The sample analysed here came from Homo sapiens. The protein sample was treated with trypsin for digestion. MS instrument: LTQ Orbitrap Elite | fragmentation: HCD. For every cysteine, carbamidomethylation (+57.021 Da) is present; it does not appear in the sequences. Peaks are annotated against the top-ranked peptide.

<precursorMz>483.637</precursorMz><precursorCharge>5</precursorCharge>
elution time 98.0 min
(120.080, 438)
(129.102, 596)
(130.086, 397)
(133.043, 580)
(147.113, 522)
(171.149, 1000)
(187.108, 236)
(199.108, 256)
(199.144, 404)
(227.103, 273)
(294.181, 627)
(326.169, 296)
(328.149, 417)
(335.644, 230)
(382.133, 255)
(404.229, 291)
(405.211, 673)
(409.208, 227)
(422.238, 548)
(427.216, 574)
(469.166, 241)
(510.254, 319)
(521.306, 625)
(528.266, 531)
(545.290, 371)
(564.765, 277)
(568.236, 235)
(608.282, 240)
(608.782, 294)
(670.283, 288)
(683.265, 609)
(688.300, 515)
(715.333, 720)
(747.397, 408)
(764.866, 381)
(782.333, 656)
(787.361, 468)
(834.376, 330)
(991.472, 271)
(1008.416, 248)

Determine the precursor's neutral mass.
The calculation (m/z − 1.00728) × 5 returns 2413.149 Da.

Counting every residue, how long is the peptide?
21 amino acid residues.

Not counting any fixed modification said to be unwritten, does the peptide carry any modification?
No, nothing to report.

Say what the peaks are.
171.15: internal VV-CO; 715.33: y12^2; 405.21: y3-NH3; 294.18: y2; 521.31: y4; 129.10: y1-H2O; 133.04: Imm-C(cam); 427.22: b4; 422.24: y3; 528.27: b5; 147.11: y1; 688.30: b6; 787.36: b7; 120.08: Imm-F; 328.15: b3; 747.40: y6; 199.14: internal VV; 130.09: y1-NH3; 764.87: y13^2; 834.38: b15^2; 510.25: y13^3; 326.17: internal PEV; 608.78: y10^2 isotope; 404.23: y3-H2O; 670.28: b6-H2O; 564.77: y9^2; 227.10: internal PE; 991.47: y8; 199.11: b2; 382.13: internal HED; 469.17: internal SHED; 608.28: y10^2; 187.11: internal VS; 409.21: b4-H2O

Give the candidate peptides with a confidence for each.
  TPEVTCVVVDVSHEDPEVQFK (high)